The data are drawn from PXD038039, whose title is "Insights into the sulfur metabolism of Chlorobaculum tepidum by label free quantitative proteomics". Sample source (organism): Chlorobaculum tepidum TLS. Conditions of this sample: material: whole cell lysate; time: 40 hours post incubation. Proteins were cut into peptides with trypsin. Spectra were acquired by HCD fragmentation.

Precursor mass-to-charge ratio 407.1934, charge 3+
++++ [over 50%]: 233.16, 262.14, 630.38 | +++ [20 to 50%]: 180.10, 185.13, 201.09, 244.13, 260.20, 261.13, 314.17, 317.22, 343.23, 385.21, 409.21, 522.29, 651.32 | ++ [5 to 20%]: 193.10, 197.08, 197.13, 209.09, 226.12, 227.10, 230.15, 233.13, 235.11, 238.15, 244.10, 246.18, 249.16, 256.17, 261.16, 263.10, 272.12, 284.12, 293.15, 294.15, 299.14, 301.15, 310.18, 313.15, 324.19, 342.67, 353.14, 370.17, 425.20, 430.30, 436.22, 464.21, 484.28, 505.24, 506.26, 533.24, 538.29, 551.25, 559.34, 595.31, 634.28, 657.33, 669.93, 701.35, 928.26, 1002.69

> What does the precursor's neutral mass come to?
Using (m/z − 1.00728) × 3, the mass is 1218.558 Da.

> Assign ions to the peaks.
262.14 = y2 +DK, 409.21 = y3 +F, 522.29 = y4 +I, 244.13 = b2 +KD, 301.15 = b3 +G, 464.21 = b4 +Y, 551.25 = b5 +S, 651.32 = y5-H2O, 370.17 = y6-NH3++, 226.12 = b2-H2O, 227.10 = b2-NH3, 284.12 = b3-NH3, 533.24 = b5-H2O, 634.28 = b6-CH4SO, 436.22 = a4

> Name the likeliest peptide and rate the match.
KDGYSM[Oxidation]IFDK - confident, 99%
Another precursor seems to contribute: ALAEIAVK/2 at m/z 407.76, with 185.13 = b2, 246.18 = y2, 256.17 = b3, 317.22 = y3, 385.21 = b4, 430.30 = y4, 559.34 = y5, 630.38 = y6